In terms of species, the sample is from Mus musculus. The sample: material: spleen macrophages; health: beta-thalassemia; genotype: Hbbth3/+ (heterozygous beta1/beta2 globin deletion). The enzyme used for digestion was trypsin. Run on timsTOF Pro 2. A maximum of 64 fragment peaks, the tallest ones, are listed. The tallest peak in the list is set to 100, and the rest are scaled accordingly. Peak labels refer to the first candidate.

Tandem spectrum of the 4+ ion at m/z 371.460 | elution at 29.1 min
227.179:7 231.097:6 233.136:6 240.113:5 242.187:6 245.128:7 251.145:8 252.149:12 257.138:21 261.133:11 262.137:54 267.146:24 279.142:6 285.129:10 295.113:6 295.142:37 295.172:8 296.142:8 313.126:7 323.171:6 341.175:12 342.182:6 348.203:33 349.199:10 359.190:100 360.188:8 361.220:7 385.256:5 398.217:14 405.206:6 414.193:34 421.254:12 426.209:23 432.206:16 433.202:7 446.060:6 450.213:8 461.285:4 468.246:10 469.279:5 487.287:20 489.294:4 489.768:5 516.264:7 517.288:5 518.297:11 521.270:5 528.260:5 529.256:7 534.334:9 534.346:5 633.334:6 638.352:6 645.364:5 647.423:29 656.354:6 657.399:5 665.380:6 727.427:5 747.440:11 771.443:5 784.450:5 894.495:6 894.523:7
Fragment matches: 262.137 -> y2 | 359.190 -> y3 | 487.287 -> y4 | 747.440 -> y6 | 894.495 -> y7 | 295.172 -> b6^2 | 341.175 -> y3-18 | 469.279 -> y4-18 | 489.768 -> b9-18^2 | 348.203 -> internal-PLH | 398.217 -> internal-LHF | 461.285 -> internal-LPLH
Best candidate: AGLPLHFFIKPDK
Confidence: strong
Formula: C73H111N17O16
Intensity explained: 35%
Backbone bonds with an ion: 5 of 12
Taxon: Mus musculus
Order taken from the database: A1-H6, F8-I9, D12-K13